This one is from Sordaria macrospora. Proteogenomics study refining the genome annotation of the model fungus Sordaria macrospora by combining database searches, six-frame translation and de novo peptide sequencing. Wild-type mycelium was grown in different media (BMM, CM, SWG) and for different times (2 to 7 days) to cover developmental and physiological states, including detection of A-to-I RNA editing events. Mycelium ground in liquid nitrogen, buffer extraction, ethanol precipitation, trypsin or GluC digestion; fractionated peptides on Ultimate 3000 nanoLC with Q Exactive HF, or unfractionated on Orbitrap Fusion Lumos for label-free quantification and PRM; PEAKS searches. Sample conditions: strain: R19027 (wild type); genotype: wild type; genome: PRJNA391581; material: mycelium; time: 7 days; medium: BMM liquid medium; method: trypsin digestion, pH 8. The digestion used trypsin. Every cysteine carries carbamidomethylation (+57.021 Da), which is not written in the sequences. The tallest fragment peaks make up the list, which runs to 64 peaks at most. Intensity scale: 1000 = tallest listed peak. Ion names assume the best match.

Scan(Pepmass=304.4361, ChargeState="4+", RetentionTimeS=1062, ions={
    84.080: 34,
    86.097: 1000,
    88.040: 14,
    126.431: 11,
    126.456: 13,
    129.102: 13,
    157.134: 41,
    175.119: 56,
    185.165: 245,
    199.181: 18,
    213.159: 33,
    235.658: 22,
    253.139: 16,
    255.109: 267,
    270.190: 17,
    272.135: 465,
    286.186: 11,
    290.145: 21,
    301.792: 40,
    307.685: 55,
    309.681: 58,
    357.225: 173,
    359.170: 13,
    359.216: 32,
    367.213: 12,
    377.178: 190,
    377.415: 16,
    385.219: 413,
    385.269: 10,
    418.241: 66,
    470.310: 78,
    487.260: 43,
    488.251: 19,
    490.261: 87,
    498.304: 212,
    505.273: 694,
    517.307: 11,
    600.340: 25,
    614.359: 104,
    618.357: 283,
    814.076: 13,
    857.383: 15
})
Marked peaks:
86.097  imm(L/I)
505.273  y4
272.135  b2
385.219  b3
618.357  y5
255.109  b2-NH3
185.165  int IV-CO
498.304  b4
357.225  a3
470.310  a4
418.241  y3
309.681  y5++
487.260  y4-H2O
84.080  imm(K-NH3)
213.159  int IV
359.216  y6++
600.340  y5-H2O
270.190  int RI
253.139  y4++
88.040  a1
359.170  int SDR
129.102  y1-H2O
367.213  b3-H2O
286.186  y2-NH3
ID: DRIIVLSDRK
Estimated probability: 99%
Formula: C52H95N17O16
Theoretical neutral mass: 1213.7143 Da
Share of listed intensity explained: 85%
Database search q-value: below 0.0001
Protein: Glutamate synthase [NADH] (SMACR_02431, A0A8S8ZNE8)
Protein's organism: Sordaria macrospora
Precursor neutral mass: 1213.715 Da
Stretches of unproven order: D1-R2, D8-K10